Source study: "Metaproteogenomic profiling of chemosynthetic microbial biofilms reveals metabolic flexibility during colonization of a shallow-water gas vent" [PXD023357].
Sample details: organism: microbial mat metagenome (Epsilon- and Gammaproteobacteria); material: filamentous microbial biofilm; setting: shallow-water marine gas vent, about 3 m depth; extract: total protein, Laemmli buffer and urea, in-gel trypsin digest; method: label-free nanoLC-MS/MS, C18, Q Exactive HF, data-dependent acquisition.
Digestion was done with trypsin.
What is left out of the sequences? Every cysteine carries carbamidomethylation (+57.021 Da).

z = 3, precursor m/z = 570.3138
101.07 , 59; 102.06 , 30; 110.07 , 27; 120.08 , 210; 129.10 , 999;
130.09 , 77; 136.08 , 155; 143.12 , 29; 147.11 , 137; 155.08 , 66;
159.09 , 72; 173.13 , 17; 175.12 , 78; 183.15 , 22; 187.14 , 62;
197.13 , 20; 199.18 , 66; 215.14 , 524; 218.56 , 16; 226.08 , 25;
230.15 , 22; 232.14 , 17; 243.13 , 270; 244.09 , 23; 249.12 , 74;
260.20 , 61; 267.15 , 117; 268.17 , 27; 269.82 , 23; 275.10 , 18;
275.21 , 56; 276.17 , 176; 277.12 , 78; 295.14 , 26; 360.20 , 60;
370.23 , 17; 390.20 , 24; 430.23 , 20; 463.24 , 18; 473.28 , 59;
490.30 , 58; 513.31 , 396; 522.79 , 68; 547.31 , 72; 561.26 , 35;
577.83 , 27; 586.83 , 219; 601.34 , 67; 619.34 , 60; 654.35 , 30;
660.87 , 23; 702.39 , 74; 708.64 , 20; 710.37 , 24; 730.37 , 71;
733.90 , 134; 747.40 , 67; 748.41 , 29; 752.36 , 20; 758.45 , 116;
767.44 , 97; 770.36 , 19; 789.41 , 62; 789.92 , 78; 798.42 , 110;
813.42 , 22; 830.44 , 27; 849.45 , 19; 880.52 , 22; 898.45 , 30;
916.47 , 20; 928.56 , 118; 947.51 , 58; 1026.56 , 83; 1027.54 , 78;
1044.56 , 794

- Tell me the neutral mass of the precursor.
  The m/z less the proton mass (1.00728), all multiplied by 3, is 1707.920 Da.

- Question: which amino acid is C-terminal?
  K, lysine.

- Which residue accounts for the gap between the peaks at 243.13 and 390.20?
  The gap is 147.07, which matches phenylalanine (F), residue mass 147.07.

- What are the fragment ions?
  {"101.07": "immonium Q", "102.06": "immonium E", "120.08": "immonium F", "129.10": "y1-H2O", "130.09": "y1-NH3", "147.11": "y1", "215.14": "a2", "226.08": "EN-H2O internal", "230.15": "TK internal", "243.13": "b2", "244.09": "EN internal", "249.12": "EF-CO internal", "267.15": "FF-CO internal", "275.21": "y2", "276.17": "FK internal", "277.12": "EF internal", "295.14": "FF internal", "390.20": "b3", "490.30": "y4", "522.79": "y9++", "577.83": "y10-H2O++", "586.83": "y10++", "619.34": "y5", "730.37": "y6-NH3", "733.90": "y12++", "747.40": "y6", "789.41": "y13-H2O++", "798.42": "y13++", "849.45": "b7", "947.51": "y8", "1026.56": "y9-H2O", "1027.54": "y9-NH3", "1044.56": "y9"}

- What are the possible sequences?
  IEFFKPSIQENTKK (prob. 0.99)

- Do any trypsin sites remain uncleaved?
  1, C-terminal to K13.

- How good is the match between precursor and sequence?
  The computed m/z is 570.3138; the error is therefore 0.0 ppm.

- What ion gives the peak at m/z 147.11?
  The ion y1 gives the peak at m/z 147.11; it corresponds to the last residue (K), charge 1+.

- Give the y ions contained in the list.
  y1, y2, y4, y5, y6, y8, y9, y10, y12 and y13.